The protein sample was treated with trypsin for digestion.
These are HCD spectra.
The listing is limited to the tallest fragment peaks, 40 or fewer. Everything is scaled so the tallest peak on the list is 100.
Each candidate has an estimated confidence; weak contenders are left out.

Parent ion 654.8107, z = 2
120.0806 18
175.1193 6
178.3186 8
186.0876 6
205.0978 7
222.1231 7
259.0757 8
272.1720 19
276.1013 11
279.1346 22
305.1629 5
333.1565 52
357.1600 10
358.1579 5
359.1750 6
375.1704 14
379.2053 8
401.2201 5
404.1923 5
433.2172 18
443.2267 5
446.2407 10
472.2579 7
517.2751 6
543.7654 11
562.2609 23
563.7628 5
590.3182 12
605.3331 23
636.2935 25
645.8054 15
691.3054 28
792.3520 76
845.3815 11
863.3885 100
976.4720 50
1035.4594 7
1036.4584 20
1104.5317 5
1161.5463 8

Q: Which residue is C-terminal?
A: The residue is arginine (R).

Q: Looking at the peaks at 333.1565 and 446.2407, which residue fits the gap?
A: The gap is 113.0842, which matches leucine or isoleucine (L/I), residue mass 113.0841.

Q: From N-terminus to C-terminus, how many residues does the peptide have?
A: It has 13 residues.

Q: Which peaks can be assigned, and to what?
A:
y1 +R	175.1193
y5	433.2172
y6 +E	562.2609
y7 +E	691.3054
y8 +T	792.3520
y9 +A	863.3885
y10 +L	976.4720
y11 +Q	1104.5317
y12 +G	1161.5463
b2 +FG	205.0978
b3 +Q	333.1565
b4 +L	446.2407
b5 +A	517.2751
y9-H2O	845.3815
y11-H2O++	543.7654
a3	305.1629
precursor-H2O++	645.8054
internal GQ	186.0876
imm(F)	120.0806

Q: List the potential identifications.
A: FGQLATEEGGSGR, probability 99%

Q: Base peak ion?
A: At m/z 863.3885 the ion is y9, which denotes the last 9 residues (ATEEGGSGR), charge 1+.

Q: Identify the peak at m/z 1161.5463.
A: The ion at m/z 1161.5463 is y12, corresponding to the last 12 residues (GQLATEEGGSGR), charge 1+.

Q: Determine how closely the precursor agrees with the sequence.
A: The calculated value is m/z 654.8126, and the resulting error is -2.9 ppm.